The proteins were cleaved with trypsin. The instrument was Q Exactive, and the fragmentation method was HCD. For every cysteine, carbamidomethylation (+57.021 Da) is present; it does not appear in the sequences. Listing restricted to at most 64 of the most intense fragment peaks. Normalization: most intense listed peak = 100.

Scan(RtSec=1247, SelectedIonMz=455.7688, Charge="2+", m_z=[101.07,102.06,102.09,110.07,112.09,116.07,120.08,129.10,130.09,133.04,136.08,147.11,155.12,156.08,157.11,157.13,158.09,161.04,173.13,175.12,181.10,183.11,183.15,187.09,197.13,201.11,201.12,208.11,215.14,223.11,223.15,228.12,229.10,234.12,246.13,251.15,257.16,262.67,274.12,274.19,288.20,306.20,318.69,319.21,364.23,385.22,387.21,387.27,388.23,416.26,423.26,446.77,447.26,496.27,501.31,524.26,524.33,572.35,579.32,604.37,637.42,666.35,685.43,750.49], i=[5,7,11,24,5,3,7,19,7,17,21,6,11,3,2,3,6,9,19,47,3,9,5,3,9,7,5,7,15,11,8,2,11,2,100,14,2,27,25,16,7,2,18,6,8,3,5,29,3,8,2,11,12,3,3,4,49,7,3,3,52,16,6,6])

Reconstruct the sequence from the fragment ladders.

The neutral mass is 909.523 Da for the 2+ precursor at m/z 455.7688.

y series from the C-terminal end, starting value H2O + H+ (19.018):
y1 175.12: +156.10 = R
y2 274.19: +99.07 = V
y3 387.27: +113.08 = L/I
y4 524.33: +137.06 = H
y5 637.42: +113.09 = L/I
y6 750.49: +113.07 = L/I
Last y ion to MH+: 160.04 = C(+57.02)

The b ladder begins at 1.007 (a proton) and is read from the N-terminus:
b2 274.12: +273.11 = a gap consistent with C(+57.02) + L/I, or S + W
b3 387.21: +113.09 = L/I
b4 524.26: +137.05 = H
From the last b ion to the whole peptide (MH+, less water): 368.26 = residues not identified by this step

The matched peptide is CLLHIVR, calculated mass 909.522 Da. The mass differences alone cannot distinguish L from I.

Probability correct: 0.99
Fragment ions:
175.12,y1
274.19,y2
387.27,y3
524.33,y4
262.67,y4(2+)
637.42,y5
319.21,y5(2+)
750.49,y6
274.12,b2
387.21,b3
524.26,b4
157.11,y1-H2O
158.09,y1-NH3
257.16,y2-NH3
133.04,a1
246.13,a2
496.27,a4
447.26,p-NH3(2+)
223.15,internal-LH-CO
251.15,internal-LH
364.23,internal-LLH
110.07,Imm-H
112.09,Imm-R-NH3